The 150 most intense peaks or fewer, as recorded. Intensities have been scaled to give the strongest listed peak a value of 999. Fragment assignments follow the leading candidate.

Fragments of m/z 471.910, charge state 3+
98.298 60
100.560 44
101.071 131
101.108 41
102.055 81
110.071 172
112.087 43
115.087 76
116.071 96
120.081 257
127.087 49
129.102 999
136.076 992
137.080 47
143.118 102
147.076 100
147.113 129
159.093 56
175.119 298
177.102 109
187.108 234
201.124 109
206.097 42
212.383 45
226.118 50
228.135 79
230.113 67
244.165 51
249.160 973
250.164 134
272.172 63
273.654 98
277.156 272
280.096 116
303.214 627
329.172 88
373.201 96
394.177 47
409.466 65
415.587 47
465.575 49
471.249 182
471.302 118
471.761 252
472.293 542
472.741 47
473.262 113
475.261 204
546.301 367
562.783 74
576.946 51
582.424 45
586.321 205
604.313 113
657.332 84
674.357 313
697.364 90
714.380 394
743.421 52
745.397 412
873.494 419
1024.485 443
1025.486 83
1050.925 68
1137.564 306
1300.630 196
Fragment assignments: imm Q = 101.071; imm K = 101.108; imm R-NH3 = 112.087; imm Y = 136.076; imm Y 13C = 137.080; y1 = 175.119; a2 = 249.160; a2 13C = 250.164; y5++ = 273.654; b2 = 277.156; int(C[Trioxidation]K) = 280.096; y2 = 303.214; y6-NH3++ = 329.172; y7++ = 373.201; y4 = 475.261; y5 = 546.301; y6-NH3 = 657.332; y6 = 674.357; y7 = 745.397; y8 = 873.494; y9 = 1024.485; y9 13C = 1025.486; y10 = 1137.564; y11 = 1300.630
Leading candidate: LYIC[Trioxidation]KAQAGDKR (0.90)
Elemental formula: C59H100N18O20S
Bonds covered: 10 of 11
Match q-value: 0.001
Order taken from the database: G9-D10

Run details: The sample originates from Arabidopsis thaliana. Conditions of this sample: material: seedlings; time: 14 days; extract: anti-GFP co-immunoprecipitate. Enzyme used for proteolysis: trypsin. The experiment used Q Exactive as its mass spectrometer. Peaks come from MaxQuant's processed lists, in which most multiply charged fragments are given as 1+.